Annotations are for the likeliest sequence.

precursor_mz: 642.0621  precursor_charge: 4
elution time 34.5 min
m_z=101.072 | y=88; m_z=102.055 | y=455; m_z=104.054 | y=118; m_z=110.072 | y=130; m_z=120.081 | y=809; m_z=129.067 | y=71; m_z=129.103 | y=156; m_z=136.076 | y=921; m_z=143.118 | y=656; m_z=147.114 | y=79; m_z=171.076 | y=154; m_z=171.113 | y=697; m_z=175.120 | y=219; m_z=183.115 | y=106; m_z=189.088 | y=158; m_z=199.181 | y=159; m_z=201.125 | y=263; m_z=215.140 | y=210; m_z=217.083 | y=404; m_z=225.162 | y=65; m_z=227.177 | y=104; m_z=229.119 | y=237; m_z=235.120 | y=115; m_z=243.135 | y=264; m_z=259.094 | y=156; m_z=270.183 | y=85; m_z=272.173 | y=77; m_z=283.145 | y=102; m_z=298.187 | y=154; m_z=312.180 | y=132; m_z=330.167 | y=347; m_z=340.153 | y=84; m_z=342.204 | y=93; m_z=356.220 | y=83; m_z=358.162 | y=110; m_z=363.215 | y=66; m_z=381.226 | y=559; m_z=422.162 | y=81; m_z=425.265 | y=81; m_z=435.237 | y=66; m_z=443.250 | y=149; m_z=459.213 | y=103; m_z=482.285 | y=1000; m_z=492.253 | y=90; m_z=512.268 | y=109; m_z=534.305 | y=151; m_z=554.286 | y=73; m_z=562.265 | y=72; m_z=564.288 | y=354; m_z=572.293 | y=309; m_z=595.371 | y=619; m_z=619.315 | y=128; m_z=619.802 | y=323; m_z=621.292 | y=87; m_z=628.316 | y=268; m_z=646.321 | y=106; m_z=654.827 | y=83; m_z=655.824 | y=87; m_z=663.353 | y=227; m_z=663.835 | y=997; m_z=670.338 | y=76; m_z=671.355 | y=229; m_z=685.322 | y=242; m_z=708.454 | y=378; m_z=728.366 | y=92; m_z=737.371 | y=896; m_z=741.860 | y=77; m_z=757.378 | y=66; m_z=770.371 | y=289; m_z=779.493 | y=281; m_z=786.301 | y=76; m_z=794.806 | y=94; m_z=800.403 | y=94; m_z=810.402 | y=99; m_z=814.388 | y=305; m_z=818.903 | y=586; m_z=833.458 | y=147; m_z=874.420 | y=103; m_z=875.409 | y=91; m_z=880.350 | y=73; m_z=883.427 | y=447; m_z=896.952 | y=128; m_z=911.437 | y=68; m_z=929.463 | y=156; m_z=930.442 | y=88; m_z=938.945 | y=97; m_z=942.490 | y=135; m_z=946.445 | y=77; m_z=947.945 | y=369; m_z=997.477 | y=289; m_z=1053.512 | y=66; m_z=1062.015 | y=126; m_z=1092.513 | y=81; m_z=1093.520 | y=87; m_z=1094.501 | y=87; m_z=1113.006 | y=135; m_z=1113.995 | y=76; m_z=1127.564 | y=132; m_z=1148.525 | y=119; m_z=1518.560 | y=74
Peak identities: 101.072 [Q immonium], 102.055 [E immonium], 104.054 [M immonium], 110.072 [H immonium], 120.081 [F immonium], 129.103 [y1-H2O], 136.076 [Y immonium], 147.114 [y1], 189.088 [a2], 199.181 [int IL-CO], 201.125 [int DI-CO], 215.140 [int LE-CO], 217.083 [b2], 227.177 [int IL], 229.119 [int DI], 235.120 [int PH], 243.135 [int LE], 259.094 [int EE], 330.167 [b3], 340.153 [int EVE-H2O], 342.204 [int DIL], 356.220 [int ILE], 358.162 [int EVE], 363.215 [y3-H2O], 381.226 [y3], 443.250 [b4], 512.268 [y4], 554.286 [b5-H2O], 564.288 [y11 2+], 572.293 [b5], 619.315 [y12-H2O 2+], 619.802 [y12-NH3 2+], 628.316 [y12 2+], 654.827 [y13-H2O 2+], 663.835 [y13 2+], 670.338 [y6], 671.355 [b6], 728.366 [y14-H2O 2+], 737.371 [y14 2+], 757.378 [y7], 800.403 [b7], 814.388 [y8], 818.903 [y15 2+], 874.420 [y16-H2O 2+], 883.427 [y16 2+], 911.437 [b8-H2O], 929.463 [b8], 938.945 [y17-H2O 2+], 942.490 [y9], 947.945 [y17 2+], 997.477 [y18 2+], 1053.512 [y10-NH3], 1062.015 [y19 2+], 1092.513 [b9], 1093.520 [b9 iso1], 1127.564 [y11]
Sequence: TDILEVEEYFAQGQKGSSAMPHK (confidence 0.90)
Elemental formula: C112H173N29O38S
Mass error: -0.9 ppm
Bonds covered: 18 of 22
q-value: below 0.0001
Observed mass: 2564.219 Da

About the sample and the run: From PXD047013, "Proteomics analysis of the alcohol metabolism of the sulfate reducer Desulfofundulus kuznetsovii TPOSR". The biological source of the sample is Desulfofundulus sp. TPOSR. Recorded for this sample: strain: TPOSR (DSM 110707); genome: GCF_011393055.1; material: cells; treatment: lactate (20 mM) as electron donor; time: mid-exponential phase. The digesting enzyme was trypsin. MS2 spectra: HCD, acquired on Orbitrap Exploris 480.